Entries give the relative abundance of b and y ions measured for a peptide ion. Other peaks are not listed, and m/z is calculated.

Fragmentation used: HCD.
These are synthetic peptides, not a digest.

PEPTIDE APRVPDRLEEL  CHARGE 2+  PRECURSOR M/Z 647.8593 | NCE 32
132.102|48 (y1)
325.198|48 (b3)
396.727|35 (b7++)
517.791|68 (b9++)
582.312|81 (b10++)
612.341|26 (y10++)
636.346|76 (b6)
659.372|70 (y5)
871.452|100 (y7)
970.520|61 (y8)

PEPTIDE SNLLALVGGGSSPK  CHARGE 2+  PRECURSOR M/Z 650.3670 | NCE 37
147.113|5 (y1)
202.082|100 (b2)
244.166|37 (y2)
315.166|46 (b3)
331.198|13 (y3)
418.230|4 (y4)
428.250|5 (b4)
475.251|5 (y5)
499.287|9 (b5)
532.273|12 (y6)
589.294|49 (y7)
612.372|2 (b6)
688.362|30 (y8)
801.446|24 (y9)
872.484|33 (y10)
985.568|13 (y11)
1098.652|2 (y12)

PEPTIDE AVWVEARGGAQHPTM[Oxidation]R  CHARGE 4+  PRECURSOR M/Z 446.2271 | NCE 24
171.113|8 (b2)
175.119|1 (y1)
260.631|2 (y4++)
329.160|1 (y5++)
357.192|1 (b3)
399.868|2 (y11+++)
421.551|1 (b12+++)
442.883|7 (y12+++)
456.261|2 (b4)
475.905|19 (y13+++)
520.255|7 (y4)
537.932|100 (y14+++)
563.780|1 (y10++)
570.955|3 (y15+++)
585.303|1 (b5)
599.299|1 (y11++)
631.823|2 (b12++)
657.314|1 (y5)
663.820|8 (y12++)
713.354|3 (y13++)

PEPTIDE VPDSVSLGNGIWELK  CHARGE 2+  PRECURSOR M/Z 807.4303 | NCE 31
147.113|18 (y1)
197.128|13 (b2)
260.197|32 (y2)
312.155|14 (b3)
389.239|13 (y3)
399.187|45 (b4)
498.256|10 (b5)
558.806|1 (y10++)
575.319|48 (y4)
585.288|6 (b6)
688.403|5 (y5)
698.372|3 (b7)
745.424|15 (y6)
755.393|1 (b8)
757.896|42 (y14++)
859.467|11 (y7)
869.436|2 (b9)
916.489|76 (y8)
926.458|6 (b10)
1029.573|30 (y9)
1039.542|9 (b11)
1116.605|100 (y10)
1215.673|17 (y11)
1225.621|2 (b12)
1302.705|24 (y12)
1354.664|3 (b13)
1417.732|24 (y13)
1467.748|1 (b14)
1514.785|6 (y14)

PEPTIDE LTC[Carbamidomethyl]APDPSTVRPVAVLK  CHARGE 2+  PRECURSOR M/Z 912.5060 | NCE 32
147.113|18 (y1)
215.139|17 (b2)
260.197|18 (y2)
359.265|3 (y3)
375.170|22 (b3)
430.302|4 (y4)
446.207|18 (b4)
583.866|41 (y11++)
626.424|4 (y6)
658.286|5 (b6)
689.906|21 (y13++)
725.425|8 (y14++)
733.377|2 (b14++)
782.525|4 (y7)
782.911|3 (b15++)
805.440|12 (y15++)
855.964|4 (y16++)
1166.726|100 (y11)
1281.753|6 (y12)
1378.805|55 (y13)
1394.710|3 (b13)
1449.842|9 (y14)
1564.815|4 (b15)
1609.873|4 (y15)

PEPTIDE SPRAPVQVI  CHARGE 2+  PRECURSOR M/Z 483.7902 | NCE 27
132.102|11 (y1)
185.092|1 (b2)
231.170|25 (y2)
255.145|5 (b5++)
304.679|8 (b6++)
359.229|1 (y3)
368.709|48 (b7++)
412.230|3 (b4)
418.243|11 (b8++)
509.283|1 (b5)
555.350|1 (y5)
608.352|34 (b6)
626.387|1 (y6)
736.410|100 (b7)
782.488|1 (y7)
835.478|18 (b8)

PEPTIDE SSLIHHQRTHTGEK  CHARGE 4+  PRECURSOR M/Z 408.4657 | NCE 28
147.113|38 (y1)
175.071|27 (b2)
276.155|8 (y2)
286.145|2 (y5++)
288.155|3 (b3)
333.177|6 (y3)
365.188|17 (y9+++)
410.874|92 (y10+++)
414.720|3 (y7++)
434.225|10 (y4)
448.569|78 (y11+++)
478.749|22 (y8++)
480.262|13 (b8++)
486.264|100 (y12+++)
515.274|97 (y13+++)
547.279|98 (y9++)
615.808|85 (y10++)
672.350|48 (y11++)
678.350|2 (b12++)
956.491|4 (y8)
1093.550|3 (y9)

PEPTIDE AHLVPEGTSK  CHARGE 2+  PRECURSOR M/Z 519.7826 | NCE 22
147.113|32 (y1)
209.103|100 (b2)
261.132|15 (y5++)
322.187|55 (b3)
403.214|30 (b8++)
421.256|35 (b4)
484.264|19 (y9++)
618.309|69 (y6)
717.378|64 (y7)
805.420|12 (b8)
830.462|98 (y8)

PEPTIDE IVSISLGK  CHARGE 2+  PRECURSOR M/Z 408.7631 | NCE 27
147.113|1 (y1)
204.134|7 (y2)
213.160|19 (b2)
300.192|2 (b3)
302.687|1 (y6++)
317.218|5 (y3)
352.221|1 (y7++)
404.250|12 (y4)
500.308|1 (b5)
517.334|4 (y5)
604.366|100 (y6)
703.435|23 (y7)

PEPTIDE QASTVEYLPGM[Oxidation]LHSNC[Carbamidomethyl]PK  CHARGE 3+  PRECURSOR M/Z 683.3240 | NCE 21
147.113|1 (y1)
200.103|20 (b2)
244.166|2 (y2)
287.135|4 (b3)
388.183|4 (b4)
487.251|4 (b5)
518.239|1 (y4)
578.766|65 (y10++)
605.271|4 (y5)
616.294|4 (b6)
635.308|33 (y11++)
716.839|42 (y12++)
742.330|2 (y6)
779.357|3 (b7)
781.361|100 (y13++)
830.895|28 (y14++)
881.419|14 (y15++)
892.441|2 (b8)
924.935|38 (y16++)
960.453|5 (y17++)
1156.524|9 (y10)

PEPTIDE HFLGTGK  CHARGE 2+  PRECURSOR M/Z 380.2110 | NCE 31
147.113|81 (y1)
204.134|64 (y2)
285.135|100 (b2)
305.182|19 (y3)
362.203|58 (y4)
398.219|14 (b3)
455.240|11 (b4)
475.287|58 (y5)
613.309|6 (b6)
622.356|86 (y6)

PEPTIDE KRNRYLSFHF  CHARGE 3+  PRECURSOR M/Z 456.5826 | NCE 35
166.086|99 (y1)
278.177|13 (b4++)
285.203|2 (b2)
303.145|32 (y2)
359.709|4 (b5++)
399.246|2 (b3)
416.251|5 (b6++)
450.214|2 (y3)
459.767|36 (b7++)
485.251|1 (y7++)
533.301|100 (b8++)
537.246|3 (y4)
601.831|47 (b9++)
650.330|2 (y5)
813.393|1 (y6)
1065.595|1 (b8)

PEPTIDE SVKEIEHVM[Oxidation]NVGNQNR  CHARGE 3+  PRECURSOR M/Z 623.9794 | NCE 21
187.108|15 (b2)
412.219|11 (b7++)
461.753|24 (b8++)
524.254|8 (y9++)
535.271|9 (b9++)
588.285|78 (y5)
592.292|24 (b10++)
592.783|27 (y10++)
641.827|57 (b11++)
657.304|13 (y11++)
713.846|14 (y12++)
778.368|75 (y13++)
801.396|14 (y7)
823.431|12 (b7)
842.415|100 (y14++)
948.432|12 (y8)

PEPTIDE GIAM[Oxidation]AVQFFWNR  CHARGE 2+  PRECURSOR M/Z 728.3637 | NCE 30
171.113|17 (b2)
175.119|9 (y1)
242.150|27 (b3)
289.162|16 (y2)
389.185|20 (b4)
449.222|1 (y6++)
460.222|13 (b5)
475.241|28 (y3)
559.291|9 (b6)
607.792|5 (y9++)
622.310|32 (y4)
643.311|4 (y10++)
687.349|4 (b7)
769.378|49 (y5)
834.418|2 (b8)
897.437|100 (y6)
981.486|1 (b9)
996.505|55 (y7)
1067.542|65 (y8)
1214.578|10 (y9)
1285.615|7 (y10)